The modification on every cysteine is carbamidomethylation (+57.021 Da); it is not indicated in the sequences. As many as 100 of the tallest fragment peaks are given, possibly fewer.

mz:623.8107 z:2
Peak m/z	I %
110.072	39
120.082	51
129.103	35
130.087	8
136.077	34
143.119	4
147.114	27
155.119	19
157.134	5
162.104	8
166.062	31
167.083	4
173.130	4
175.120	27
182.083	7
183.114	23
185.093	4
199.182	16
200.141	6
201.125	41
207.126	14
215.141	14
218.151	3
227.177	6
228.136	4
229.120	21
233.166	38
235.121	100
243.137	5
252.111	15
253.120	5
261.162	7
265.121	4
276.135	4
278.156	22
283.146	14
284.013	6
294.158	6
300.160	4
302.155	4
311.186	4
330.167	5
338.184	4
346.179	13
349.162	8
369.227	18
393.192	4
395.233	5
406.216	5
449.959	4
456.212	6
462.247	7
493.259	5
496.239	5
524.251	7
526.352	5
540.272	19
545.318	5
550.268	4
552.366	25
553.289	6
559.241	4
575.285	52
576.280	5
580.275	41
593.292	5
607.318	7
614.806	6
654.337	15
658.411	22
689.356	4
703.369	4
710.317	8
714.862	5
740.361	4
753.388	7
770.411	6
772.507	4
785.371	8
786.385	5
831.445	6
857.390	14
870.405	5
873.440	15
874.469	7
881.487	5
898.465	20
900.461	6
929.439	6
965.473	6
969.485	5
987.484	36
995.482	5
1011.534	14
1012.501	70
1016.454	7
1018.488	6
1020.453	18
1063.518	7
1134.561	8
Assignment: PHNLMTFQMK [near certain]
Modifications: none; Molecular formula: C55H87N15O14S2; Monoisotopic mass: 1245.5998 Da; Precursor error: +5.6 ppm; Matched intensity: 39%; Cleavages seen: 9 of 9; Residues the ladder does not order: none
Matched peaks: 110.072 H immonium; 120.082 F immonium; 129.103 y1-H2O; 130.087 y1-NH3; 147.114 y1; 207.126 a2; 235.121 b2; 278.156 y2; 349.162 b3; 393.192 y6++; 406.216 y3; 462.247 b4; 496.239 internal-HNLM; 553.289 y4; 575.285 y9++; 593.292 b5; 614.806 precursor-H2O++; 654.337 y5; 785.371 y6; 898.465 y7; 969.485 b8; 995.482 y8-NH3; 1012.501 y8

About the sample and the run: The origin of the sample is Homo sapiens. Fragmentation by HCD.